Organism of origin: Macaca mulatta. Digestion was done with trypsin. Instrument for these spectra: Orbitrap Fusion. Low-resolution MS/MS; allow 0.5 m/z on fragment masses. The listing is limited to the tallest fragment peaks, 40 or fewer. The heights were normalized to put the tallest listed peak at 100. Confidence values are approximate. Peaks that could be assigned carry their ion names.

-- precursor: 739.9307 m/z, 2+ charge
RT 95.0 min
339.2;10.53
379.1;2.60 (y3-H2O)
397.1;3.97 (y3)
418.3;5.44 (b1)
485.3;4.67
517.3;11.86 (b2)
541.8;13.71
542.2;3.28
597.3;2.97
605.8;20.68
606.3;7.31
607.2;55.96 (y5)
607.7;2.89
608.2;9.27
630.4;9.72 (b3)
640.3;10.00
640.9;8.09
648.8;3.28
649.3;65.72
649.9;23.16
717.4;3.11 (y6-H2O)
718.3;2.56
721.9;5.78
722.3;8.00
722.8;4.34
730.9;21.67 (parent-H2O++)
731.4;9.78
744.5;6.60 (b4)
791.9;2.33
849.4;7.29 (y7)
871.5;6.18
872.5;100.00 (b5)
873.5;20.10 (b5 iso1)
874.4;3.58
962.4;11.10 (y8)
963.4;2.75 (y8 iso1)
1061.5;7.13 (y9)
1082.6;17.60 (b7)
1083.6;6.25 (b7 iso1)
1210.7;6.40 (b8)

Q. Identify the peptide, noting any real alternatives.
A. (+304.21)-LVLNQPLQSY 99%

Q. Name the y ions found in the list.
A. y3, y5, y7, y8 and y9.

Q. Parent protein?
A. Protein-glutamine gamma-glutamyltransferase 4 (TGM4, A0A5F8AHV0), residues 46 to 55; the same sequence is also encoded elsewhere (other genes: 1).